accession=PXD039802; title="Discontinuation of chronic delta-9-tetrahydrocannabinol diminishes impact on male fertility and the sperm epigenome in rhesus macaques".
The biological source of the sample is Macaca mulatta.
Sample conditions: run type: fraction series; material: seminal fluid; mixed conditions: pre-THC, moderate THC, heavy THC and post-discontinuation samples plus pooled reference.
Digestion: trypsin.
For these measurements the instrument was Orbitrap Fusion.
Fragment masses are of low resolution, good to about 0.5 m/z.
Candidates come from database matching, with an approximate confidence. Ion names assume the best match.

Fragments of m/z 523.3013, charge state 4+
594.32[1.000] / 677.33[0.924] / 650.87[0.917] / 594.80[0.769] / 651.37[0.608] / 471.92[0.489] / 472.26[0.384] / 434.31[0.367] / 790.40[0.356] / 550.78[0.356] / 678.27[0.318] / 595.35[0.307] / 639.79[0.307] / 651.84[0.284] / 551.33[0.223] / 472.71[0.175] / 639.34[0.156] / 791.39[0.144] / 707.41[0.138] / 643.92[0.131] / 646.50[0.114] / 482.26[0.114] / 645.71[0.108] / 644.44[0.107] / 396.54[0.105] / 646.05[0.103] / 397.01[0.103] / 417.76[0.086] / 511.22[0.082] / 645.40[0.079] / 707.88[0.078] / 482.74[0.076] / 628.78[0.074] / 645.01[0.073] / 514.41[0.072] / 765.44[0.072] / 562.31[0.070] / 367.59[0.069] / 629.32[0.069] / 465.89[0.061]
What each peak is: 417.76 -> y4++; 482.26 -> y5++ +E; 550.78 -> y6++ +H; 594.32 -> y7++ +S; 650.87 -> y8++ +L; 707.41 -> y9++ +L; 472.26 -> y9+++; 434.31 -> b1 +[TMTpro]-E; 562.31 -> b2 +Q; 677.33 -> b3 +D; 790.40 -> b4 +L; 628.78 -> b8++; 678.27 -> b3 isotope; 791.39 -> b4 isotope
Assignment: [TMTpro]-EQDLLSHEQK[TMTpro]VR
Probability: 99%
Formula: C78[13C]14H154N22[15N]4O28; Matched intensity: 52%; Bond coverage: 8 of 11; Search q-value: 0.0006; Neutral mass: 2089.176 Da